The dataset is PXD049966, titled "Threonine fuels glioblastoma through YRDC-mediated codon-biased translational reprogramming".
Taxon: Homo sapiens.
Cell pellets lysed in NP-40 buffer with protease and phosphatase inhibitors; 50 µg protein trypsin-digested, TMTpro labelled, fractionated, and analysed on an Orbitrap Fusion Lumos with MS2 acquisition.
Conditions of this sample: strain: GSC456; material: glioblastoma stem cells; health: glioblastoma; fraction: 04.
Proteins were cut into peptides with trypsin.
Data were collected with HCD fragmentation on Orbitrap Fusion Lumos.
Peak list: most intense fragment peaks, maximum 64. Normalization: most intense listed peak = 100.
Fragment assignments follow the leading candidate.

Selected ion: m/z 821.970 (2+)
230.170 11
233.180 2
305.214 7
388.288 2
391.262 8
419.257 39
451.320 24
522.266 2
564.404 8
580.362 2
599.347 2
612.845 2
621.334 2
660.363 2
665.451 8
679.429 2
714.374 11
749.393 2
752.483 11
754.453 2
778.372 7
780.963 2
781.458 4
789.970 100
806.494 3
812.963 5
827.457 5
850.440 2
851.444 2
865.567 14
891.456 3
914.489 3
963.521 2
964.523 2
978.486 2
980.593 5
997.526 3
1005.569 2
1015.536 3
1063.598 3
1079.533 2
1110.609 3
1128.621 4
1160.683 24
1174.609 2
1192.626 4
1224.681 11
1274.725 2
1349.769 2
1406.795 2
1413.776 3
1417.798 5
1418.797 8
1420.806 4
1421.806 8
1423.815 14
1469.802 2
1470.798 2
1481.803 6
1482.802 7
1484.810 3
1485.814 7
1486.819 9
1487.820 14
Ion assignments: 451.320 (y1), 564.404 (y2), 665.451 (y3), 752.483 (y4), 865.567 (y5), 980.593 (y6), 1224.681 (y8), 612.845 (y8^2), 419.257 (b1), 778.372 (b4), 891.456 (b5), 978.486 (b6), 1079.533 (b7), 1192.626 (b8), 1110.609 (y7-NH3), 1160.683 (y8-CH4SO), 599.347 (b3-CH4SO), 714.374 (b4-CH4SO), 827.457 (b5-CH4SO), 914.489 (b6-CH4SO), 1015.536 (b7-CH4SO), 1128.621 (b8-CH4SO), 1174.609 (b8-H2O), 391.262 (a1), 789.970 (prec-CH4SO^2), 812.963 (prec-H2O^2), 305.214 (cleaved tag)
Putative peptide: [TMTpro]-NPM[Oxidation]DLSTIK[TMTpro] 0.99
Chemical formula: C59[13C]14H125N13[15N]4O22S; Calculated monoisotopic mass: 1641.9257 Da; Observed mass: 1641.925 Da; Residues the ladder does not order: P2-M3
Another precursor seems to contribute: [TMTpro]-GC[Carbamidomethyl]VQTLVEK[TMTpro] (2+), giving 522.266 (b2), 580.362 (y2), 621.334 (b3), 679.429 (y3), 749.393 (b4), 850.440 (b5), 963.521 (b6)